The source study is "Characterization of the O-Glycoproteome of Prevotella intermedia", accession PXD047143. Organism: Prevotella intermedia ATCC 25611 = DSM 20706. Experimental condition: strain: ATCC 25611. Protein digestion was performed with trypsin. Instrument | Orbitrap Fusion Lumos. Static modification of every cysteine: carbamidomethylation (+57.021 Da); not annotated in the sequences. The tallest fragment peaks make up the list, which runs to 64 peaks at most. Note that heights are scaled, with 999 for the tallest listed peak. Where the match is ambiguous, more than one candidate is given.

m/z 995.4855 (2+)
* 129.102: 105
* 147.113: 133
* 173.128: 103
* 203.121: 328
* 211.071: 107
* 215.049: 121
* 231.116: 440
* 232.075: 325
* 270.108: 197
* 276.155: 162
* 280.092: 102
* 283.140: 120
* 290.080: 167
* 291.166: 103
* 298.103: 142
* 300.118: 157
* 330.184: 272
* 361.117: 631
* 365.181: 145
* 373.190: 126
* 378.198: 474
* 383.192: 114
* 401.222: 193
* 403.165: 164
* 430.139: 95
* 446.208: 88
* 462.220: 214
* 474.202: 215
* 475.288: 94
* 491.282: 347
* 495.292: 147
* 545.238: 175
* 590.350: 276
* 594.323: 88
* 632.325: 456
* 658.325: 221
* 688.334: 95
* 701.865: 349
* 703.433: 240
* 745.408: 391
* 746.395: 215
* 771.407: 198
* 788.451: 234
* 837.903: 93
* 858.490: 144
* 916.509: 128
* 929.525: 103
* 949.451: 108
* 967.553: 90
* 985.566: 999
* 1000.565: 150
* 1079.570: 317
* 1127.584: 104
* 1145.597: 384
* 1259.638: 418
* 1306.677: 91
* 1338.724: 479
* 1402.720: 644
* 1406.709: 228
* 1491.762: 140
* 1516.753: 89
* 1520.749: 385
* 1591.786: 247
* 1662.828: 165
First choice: ACELNPGTM(ox)AAIIGLADEK
P(correct): 0.99
PTMs: oxidation on M9
Calculated mass: 1988.9547 Da
Bonds covered: 12 of 18
Species: Prevotella intermedia
Neutral mass: 1988.956 Da
Residues the ladder does not order: A1-C2, P6-M9, G14-L15, A16-D17
Explained peaks: {"y1 +K": 147.113, "y2 +E": 276.155, "y4 +AD": 462.220, "y6 +GL": 632.325, "y7 +I": 745.408, "y8 +I": 858.490, "y9 +A": 929.525, "y10 +A": 1000.565, "y14": 1402.720, "y14^2": 701.865, "y15 +N": 1516.753, "b2 +AC": 232.075, "b3 +E": 361.117, "b4 +L": 474.202, "y1-H2O": 129.102, "y14-CH4SO": 1338.724, "a4": 446.208, "int. CEL": 403.165, "int. PGTM(ox)AA": 545.238}